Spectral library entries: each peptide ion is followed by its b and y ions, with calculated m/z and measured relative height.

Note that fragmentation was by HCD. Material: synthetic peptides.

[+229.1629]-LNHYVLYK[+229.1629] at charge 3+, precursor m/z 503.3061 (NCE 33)
(297.682, 0.68) (b3 2+)
(343.254, 0.02) (b1)
(376.276, 0.44) (y1)
(379.213, 0.74) (b4 2+)
(428.748, 0.33) (b5 2+)
(457.297, 0.34) (b2)
(485.290, 0.08) (b6 2+)
(539.339, 0.78) (y2)
(566.821, 0.02) (b7 2+)
(594.356, 1.00) (b3)
(652.423, 0.93) (y3)
(751.492, 0.42) (y4)
(757.419, 0.08) (b4)
(856.488, 0.02) (b5)
(914.555, 0.04) (y5)

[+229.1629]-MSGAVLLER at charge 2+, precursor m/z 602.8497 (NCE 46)
(175.119, 0.76) (y1)
(304.162, 0.07) (y2)
(361.211, 0.16) (b1)
(417.246, 0.05) (y3)
(448.243, 0.08) (b2)
(505.264, 0.31) (b3)
(530.330, 0.06) (y4)
(576.301, 1.00) (b4)
(629.398, 0.03) (y5)
(675.370, 0.59) (b5)
(700.435, 0.02) (y6)
(757.457, 0.04) (y7)
(788.454, 0.14) (b6)
(844.489, 0.08) (y8)

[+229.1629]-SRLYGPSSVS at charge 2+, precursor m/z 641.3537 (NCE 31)
(106.050, 0.01) (y1)
(205.118, 0.08) (y2)
(403.740, 0.05) (b5 2+)
(452.266, 0.07) (b6 2+)
(473.303, 0.05) (b2)
(476.235, 0.04) (y5)
(495.782, 0.17) (b7 2+)
(533.257, 0.03) (y6)
(539.298, 0.98) (b8 2+)
(588.832, 1.00) (b9 2+)
(696.320, 0.03) (y7)
(749.451, 0.09) (b4)
(806.472, 0.06) (b5)
(990.557, 0.08) (b7)
(1077.589, 0.23) (b8)

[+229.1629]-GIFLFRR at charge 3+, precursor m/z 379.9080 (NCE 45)
(175.119, 0.74) (y1)
(287.192, 1.00) (b1)
(296.190, 0.03) (y4 2+)
(369.724, 0.03) (y5 2+)
(400.276, 0.46) (b2)
(478.288, 0.01) (y3)
(547.344, 0.11) (b3)
(591.373, 0.01) (y4)
(660.428, 0.02) (b4)

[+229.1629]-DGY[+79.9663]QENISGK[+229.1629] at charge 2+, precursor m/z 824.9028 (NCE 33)
(345.197, 1.00) (b1)
(376.276, 0.27) (y1)
(402.219, 0.10) (b2)
(433.297, 0.38) (y2)
(520.329, 0.62) (y3)
(633.413, 0.17) (y4)
(645.248, 0.13) (b3)
(747.456, 0.22) (y5)
(773.307, 0.14) (b4)
(876.499, 0.13) (y6)
(902.349, 0.19) (b5)
(1004.557, 0.08) (y7)
(1016.392, 0.19) (b6)
(1129.476, 0.34) (b7)
(1216.508, 0.05) (b8)
(1273.530, 0.08) (b9)
(1304.609, 0.31) (y9)